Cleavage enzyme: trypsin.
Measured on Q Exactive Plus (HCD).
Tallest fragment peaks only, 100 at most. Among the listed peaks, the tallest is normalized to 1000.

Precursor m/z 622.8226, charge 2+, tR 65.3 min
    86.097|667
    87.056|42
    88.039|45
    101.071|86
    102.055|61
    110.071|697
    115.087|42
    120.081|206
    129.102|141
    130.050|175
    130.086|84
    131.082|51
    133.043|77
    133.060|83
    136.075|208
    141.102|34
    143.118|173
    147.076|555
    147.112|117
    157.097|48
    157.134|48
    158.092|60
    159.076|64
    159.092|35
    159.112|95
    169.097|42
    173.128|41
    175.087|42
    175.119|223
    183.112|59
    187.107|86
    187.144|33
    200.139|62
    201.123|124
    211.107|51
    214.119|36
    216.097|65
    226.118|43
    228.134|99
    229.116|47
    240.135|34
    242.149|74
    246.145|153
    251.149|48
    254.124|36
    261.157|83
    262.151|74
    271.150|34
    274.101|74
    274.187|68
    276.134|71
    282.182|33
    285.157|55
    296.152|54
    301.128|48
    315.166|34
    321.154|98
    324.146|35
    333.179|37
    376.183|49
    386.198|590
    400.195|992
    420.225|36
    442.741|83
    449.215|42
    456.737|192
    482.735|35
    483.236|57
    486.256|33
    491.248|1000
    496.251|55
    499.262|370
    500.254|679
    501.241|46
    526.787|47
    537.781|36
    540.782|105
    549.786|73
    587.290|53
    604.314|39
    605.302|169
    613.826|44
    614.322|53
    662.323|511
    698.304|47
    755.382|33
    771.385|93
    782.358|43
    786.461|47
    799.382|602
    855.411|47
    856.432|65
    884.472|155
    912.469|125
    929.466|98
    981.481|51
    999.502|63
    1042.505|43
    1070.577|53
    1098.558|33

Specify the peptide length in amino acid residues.
10 residues in total.

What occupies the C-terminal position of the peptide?
Glutamine, Q.

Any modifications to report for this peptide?
No modifications to list.

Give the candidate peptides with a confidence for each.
{"NRLDYHISVQ": "99%"}

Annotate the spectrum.
147.08 = y1, 246.15 = y2, 333.18 = y3, 271.15 = b2, 499.26 = b4, 662.32 = b5, 799.38 = b6, 400.20 = b6++, 912.47 = b7, 456.74 = b7++, 999.50 = b8, 500.25 = b8++, 1098.56 = b9, 549.79 = b9++, 130.05 = y1-NH3, 228.13 = y2-H2O, 229.12 = y2-NH3, 315.17 = y3-H2O, 254.12 = b2-NH3, 782.36 = b6-NH3, 981.48 = b8-H2O, 491.25 = b8-H2O++, 540.78 = b9-H2O++, 87.06 = a1, 771.39 = a6, 884.47 = a7, 1070.58 = a9, 159.11 = int SV-CO, 169.10 = int SV-H2O, 173.13 = int IS-CO, 183.11 = int IS-H2O, 187.11 = int SV, 201.12 = int IS, 251.15 = int HI, 301.13 = int YH, 501.24 = int YHIS, 86.10 = L/I immonium, 88.04 = D immonium, 101.07 = Q immonium, 110.07 = H immonium, 136.08 = Y immonium

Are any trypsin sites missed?
Number missed: 1, directly after R2.

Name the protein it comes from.
ATP synthase peripheral stalk subunit b, mitochondrial (Atp5pb, Q9CQQ7), residues 195 to 204.

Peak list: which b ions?
b2, b4, b5, b6, b7, b8 and b9.

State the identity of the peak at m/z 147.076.
Peak m/z 147.076 -> y1: the last residue (Q), charge 1+.